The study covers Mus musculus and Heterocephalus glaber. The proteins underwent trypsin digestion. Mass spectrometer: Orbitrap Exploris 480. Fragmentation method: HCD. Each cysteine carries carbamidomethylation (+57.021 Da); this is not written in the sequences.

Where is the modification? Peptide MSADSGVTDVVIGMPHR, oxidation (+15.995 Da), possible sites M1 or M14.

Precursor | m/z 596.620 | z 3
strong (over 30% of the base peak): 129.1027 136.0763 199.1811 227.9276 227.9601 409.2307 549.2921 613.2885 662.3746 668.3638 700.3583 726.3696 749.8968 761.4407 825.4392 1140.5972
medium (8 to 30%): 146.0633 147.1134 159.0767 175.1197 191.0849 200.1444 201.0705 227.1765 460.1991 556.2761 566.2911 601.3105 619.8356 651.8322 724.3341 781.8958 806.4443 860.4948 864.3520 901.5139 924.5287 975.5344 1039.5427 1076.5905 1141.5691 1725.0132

Modification site M14, peptide MSADSGVTDVVIGM[+15.9949]PHR. The ions y5 at 613.2885, y6 at 726.3696 and y7 at 825.4392 fit M14 and not M1.

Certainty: 0.99
Labelled peaks: 175.1197 is y1; 191.0849 is a2; 201.0705 is b2-H2O; 409.2307 is y3; 549.2921 is y5-CH4SO; 556.2761 is y4; 613.2885 is y5; 662.3746 is y6-CH4SO; 726.3696 is y6; 761.4407 is y7-CH4SO; 825.4392 is y7; 864.3520 is b9; 1039.5427 is y9; 1076.5905 is y10-CH4SO; 1140.5972 is y10